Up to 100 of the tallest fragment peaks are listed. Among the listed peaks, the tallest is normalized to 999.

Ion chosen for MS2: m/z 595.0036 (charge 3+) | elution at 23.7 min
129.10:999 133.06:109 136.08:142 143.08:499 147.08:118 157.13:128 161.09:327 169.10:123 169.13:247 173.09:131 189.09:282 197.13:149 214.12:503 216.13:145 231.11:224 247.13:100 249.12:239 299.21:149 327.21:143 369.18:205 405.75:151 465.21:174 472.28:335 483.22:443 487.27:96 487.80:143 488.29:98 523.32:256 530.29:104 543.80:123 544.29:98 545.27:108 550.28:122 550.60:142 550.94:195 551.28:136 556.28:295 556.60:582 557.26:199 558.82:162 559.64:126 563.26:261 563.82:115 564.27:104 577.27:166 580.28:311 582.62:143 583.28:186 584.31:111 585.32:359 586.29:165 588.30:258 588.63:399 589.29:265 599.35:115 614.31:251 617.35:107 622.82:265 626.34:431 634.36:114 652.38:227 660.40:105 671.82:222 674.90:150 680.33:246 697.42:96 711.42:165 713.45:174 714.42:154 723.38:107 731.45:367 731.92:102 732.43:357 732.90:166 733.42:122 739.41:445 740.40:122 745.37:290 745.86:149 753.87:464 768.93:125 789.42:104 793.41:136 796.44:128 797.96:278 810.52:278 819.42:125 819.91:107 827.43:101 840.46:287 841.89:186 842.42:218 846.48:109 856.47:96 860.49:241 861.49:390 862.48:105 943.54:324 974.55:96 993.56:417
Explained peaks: 247.13 [y2] | 617.35 [y5] | 846.48 [y7] | 943.54 [y8] | 472.28 [y8(2+)] | 797.96 [y14(2+)] | 189.09 [b2] | 739.41 [b7] | 840.46 [b8] | 599.35 [y5-H2O] | 161.09 [a2] | 711.42 [a7]
Putative peptide: STPRPSITPTKKIELD
Probability correct: 90%
Modifications: none
Calculated monoisotopic mass: 1781.9887 Da
Mass error: +0.1 ppm
Share of listed intensity explained: 14%
Bond coverage: 6 of 15
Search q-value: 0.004
From protein: Phospholipid transfer protein C2CD2L (C2CD2L, O14523)
Position in protein: 421-436
Organism: Homo sapiens

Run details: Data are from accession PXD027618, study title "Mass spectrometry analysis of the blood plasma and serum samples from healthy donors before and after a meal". The biological material was derived from Homo sapiens. Recorded for this sample: material: blood serum; clinical group: healthy; extract: endogenous peptides (below 10 kDa ultrafiltrate, C18 desalted). The workflow contained no protease digestion step. Instrument of acquisition: Q Exactive HF.